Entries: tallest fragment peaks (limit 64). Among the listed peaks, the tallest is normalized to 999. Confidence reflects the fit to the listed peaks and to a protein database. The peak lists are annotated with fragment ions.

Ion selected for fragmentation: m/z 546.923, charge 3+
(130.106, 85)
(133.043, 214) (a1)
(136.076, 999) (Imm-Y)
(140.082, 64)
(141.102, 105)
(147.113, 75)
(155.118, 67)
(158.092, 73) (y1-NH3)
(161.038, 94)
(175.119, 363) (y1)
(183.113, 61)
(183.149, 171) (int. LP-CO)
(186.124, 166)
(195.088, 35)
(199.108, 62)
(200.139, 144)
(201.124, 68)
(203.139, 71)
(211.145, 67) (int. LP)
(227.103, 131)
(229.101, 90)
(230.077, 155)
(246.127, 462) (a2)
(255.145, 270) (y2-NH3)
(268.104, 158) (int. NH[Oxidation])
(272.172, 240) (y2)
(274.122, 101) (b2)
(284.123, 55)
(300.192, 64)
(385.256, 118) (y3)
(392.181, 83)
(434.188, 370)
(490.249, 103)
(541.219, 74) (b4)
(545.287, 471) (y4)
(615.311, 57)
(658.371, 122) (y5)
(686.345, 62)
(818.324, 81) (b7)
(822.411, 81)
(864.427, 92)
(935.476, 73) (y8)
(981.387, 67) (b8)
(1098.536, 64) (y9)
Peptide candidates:
1. C[Carbamidomethyl]INH[Oxidation]YGGYLC[Carbamidomethyl]LPR, probability 75%
2. anything else, probability 25%

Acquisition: The material is from Equus caballus. Synovial fluid treated with hyaluronidase, low-abundance proteins enriched with ProteoMiner beads, on-bead trypsin digestion with RapiGest; nano-LC C18 2 h gradient, Q Exactive HF positive DDA top12 HCD; Progenesis QI label-free quantification. Conditions of this sample: material: synovial fluid; health: healthy; collection: post mortem, abattoir; extract: ProteoMiner low-abundance protein enrichment, on-bead tryptic digest. The enzyme used for digestion was trypsin.